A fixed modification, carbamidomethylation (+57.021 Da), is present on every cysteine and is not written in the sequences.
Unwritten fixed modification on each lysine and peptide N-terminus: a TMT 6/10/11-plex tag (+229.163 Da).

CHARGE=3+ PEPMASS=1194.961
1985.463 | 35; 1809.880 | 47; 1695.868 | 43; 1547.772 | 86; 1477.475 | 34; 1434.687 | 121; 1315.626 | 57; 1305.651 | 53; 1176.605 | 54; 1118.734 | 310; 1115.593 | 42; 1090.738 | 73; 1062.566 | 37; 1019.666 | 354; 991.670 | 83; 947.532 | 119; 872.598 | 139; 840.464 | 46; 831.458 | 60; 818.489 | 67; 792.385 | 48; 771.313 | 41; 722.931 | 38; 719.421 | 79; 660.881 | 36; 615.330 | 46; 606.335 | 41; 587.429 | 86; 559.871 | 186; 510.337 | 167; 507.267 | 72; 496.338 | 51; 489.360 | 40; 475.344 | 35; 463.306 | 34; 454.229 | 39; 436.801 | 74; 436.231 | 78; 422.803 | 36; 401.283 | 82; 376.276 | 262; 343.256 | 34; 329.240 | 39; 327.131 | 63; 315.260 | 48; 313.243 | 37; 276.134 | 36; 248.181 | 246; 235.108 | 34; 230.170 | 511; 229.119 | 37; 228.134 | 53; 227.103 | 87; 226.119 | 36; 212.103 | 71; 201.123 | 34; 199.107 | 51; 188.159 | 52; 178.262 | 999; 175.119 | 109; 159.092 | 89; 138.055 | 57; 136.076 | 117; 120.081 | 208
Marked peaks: 120.08 -> imm F; 175.12 -> y1; 201.12 -> int EV-CO; 212.10 -> int PN; 228.13 -> int LN; 229.12 -> int EV; 230.17 -> tag ion; 276.13 -> int AGF; 327.13 -> int PND; 401.28 -> b3^2; 436.23 -> y4; 436.80 -> b4^2; 507.27 -> y5; 510.34 -> b5^2; 559.87 -> b6^2; 587.43 -> b1; 606.34 -> y6; 719.42 -> y7; 722.93 -> b9^2; 818.49 -> y8; 831.46 -> b11^2; 872.60 -> b4; 947.53 -> y9; 991.67 -> a5; 1019.67 -> b5; 1062.57 -> y10; 1090.74 -> a6; 1118.73 -> b6; 1176.61 -> y11; 1305.65 -> y12; 1434.69 -> y13; 1547.77 -> y14; 1695.87 -> b27-H2O^2
Peptide call: KITAFVPNDGCLNFIEENDEVLVAGFGR
Estimated confidence: 0.99
Calculated mass: 3581.8594 Da
Intensity explained: 56%
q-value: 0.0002
Order not shown by the fragments: I2-T3, P7-D9, G10-C11, L12-F14, G25-G27

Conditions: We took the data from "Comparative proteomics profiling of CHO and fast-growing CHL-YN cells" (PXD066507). The sample under study is from Cricetulus griseus. The sample: tmt channels: CHO-K1-IgG cells, CHL-YN-IgG cells, lung tissue (triplicates); fraction: 12. The digestion used trypsin. Note that the data were acquired on Orbitrap Fusion Lumos with HCD fragmentation.